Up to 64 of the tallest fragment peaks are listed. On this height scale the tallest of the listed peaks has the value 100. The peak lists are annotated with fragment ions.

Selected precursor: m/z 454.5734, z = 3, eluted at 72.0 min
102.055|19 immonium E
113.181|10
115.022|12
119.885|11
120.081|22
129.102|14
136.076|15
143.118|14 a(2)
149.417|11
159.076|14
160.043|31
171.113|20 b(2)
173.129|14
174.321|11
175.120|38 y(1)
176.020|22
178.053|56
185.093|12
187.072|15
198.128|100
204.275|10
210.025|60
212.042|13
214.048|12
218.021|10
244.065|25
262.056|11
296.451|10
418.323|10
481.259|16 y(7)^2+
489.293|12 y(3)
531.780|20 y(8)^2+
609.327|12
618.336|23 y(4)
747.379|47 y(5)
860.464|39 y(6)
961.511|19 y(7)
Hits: {"LGETTLEEWKR": "very high"}
PTMs: none; Formula: C60H96N16O20; Monoisotopic mass: 1360.6987 Da; Protein match: TRPM8 channel-associated factor 1 (TCAF1, Q9Y4C2); Species: Homo sapiens; Measured neutral mass: 1360.698 Da; Stretches of unproven order: L1-G2, W9-K10

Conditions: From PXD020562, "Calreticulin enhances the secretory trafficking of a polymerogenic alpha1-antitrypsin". Organism: Homo sapiens. Digested with trypsin. Fragmented using HCD.